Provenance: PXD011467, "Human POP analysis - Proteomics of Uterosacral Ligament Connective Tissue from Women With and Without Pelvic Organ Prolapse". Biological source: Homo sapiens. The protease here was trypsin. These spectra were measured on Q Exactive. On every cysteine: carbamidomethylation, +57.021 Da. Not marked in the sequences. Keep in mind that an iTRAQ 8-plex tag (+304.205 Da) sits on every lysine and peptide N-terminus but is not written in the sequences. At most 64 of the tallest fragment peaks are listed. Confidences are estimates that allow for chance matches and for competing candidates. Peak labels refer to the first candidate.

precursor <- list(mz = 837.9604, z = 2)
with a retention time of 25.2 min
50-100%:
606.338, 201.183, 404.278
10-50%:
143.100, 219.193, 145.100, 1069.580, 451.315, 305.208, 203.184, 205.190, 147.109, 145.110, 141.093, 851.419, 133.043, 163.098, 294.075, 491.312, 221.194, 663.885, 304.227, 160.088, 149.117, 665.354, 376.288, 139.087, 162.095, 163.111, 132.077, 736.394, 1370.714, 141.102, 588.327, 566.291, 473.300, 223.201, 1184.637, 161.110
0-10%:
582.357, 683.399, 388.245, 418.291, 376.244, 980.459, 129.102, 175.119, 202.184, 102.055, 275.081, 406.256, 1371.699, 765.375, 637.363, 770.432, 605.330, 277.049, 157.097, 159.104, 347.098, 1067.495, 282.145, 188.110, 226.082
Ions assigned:
451.315,y1 +K
582.357,y2 +M
683.399,y3 +T
770.432,y4 +S
1069.580,y7 +PTT
404.278,b1 +V
491.312,b2 +S
606.338,b3 +D
473.300,b2-H2O
588.327,b3-H2O
376.288,a1
305.208,cleaved tag
Potential peptides:
1. VSDPTTSTMK - 99%
Mods: only the fixed ones
Bonds covered: 7 of 9
Source protein: Collagen alpha-1(XII) chain (COL12A1, Q99715)
Position in protein: 822-831
Taxon: Homo sapiens
Precursor neutral mass: 1673.906 Da
Residues whose order the peaks leave open: P4-T6